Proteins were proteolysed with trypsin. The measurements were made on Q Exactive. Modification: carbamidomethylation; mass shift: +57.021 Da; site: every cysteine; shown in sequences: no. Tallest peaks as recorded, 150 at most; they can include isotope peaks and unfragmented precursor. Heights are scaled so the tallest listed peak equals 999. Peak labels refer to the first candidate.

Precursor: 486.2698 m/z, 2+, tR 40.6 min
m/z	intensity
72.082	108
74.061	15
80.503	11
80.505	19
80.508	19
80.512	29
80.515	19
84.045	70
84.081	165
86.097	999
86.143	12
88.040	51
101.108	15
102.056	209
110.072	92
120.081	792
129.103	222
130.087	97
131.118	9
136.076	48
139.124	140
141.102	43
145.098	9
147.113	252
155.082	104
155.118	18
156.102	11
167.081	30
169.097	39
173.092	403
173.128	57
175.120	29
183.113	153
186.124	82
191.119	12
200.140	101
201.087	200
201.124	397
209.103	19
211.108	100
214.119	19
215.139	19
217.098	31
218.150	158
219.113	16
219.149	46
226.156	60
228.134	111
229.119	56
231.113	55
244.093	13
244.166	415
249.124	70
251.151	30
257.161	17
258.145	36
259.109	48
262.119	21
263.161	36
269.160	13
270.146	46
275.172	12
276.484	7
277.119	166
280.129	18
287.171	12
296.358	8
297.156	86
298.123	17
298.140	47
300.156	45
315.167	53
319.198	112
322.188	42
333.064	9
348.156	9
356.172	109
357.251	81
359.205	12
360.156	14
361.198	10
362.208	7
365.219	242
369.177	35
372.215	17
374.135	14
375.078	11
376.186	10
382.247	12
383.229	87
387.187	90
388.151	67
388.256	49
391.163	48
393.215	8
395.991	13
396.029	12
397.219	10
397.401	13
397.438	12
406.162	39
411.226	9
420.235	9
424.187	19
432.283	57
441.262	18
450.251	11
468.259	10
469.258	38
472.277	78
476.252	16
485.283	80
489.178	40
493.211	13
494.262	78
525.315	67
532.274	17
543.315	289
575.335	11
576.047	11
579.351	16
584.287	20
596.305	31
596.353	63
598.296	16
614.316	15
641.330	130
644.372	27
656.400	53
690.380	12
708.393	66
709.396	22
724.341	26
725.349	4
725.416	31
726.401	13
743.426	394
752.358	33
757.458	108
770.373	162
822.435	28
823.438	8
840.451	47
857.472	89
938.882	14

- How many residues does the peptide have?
  A total of 8 residues.

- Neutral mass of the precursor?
  That works out to 970.525 Da: (m/z − 1.00728) × 2.

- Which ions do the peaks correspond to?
  147.113 [y1 +K] | 275.172 [y2 +Q] | 388.256 [y3 +L] | 525.315 [y4 +H] | 263.161 [y4++] | 596.353 [y5 +A] | 743.426 [y6 +F] | 372.215 [y6++] | 229.119 [b2 +DL] | 376.186 [b3 +F] | 584.287 [b5 +AH] | 129.103 [y1-H2O] | 130.087 [y1-NH3] | 257.161 [y2-H2O] | 258.145 [y2-NH3] | 726.401 [y6-NH3] | 211.108 [b2-H2O] | 88.040 [a1] | 201.124 [a2] | 322.188 [internal AHL] | 356.172 [internal FAH] | 469.258 [internal LFAH] | 84.045 [Q-NH3 immonium] | 84.081 [K-NH3 immonium] | 86.097 [L/I immonium] | 101.108 [K immonium] | 110.072 [H immonium] | 120.081 [F immonium]

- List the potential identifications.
  #1 DLFAHLQK [very high, 99%]
Probable second peptide in the scan: FNEFITAK, 2+, precursor 485.26. Ions: 218.150 [y2] | 262.119 [b2] | 319.198 [y3] | 391.163 [b3] | 432.283 [y4] | 579.351 [y5] | 708.393 [y6] | 752.358 [b6] | 822.435 [y7]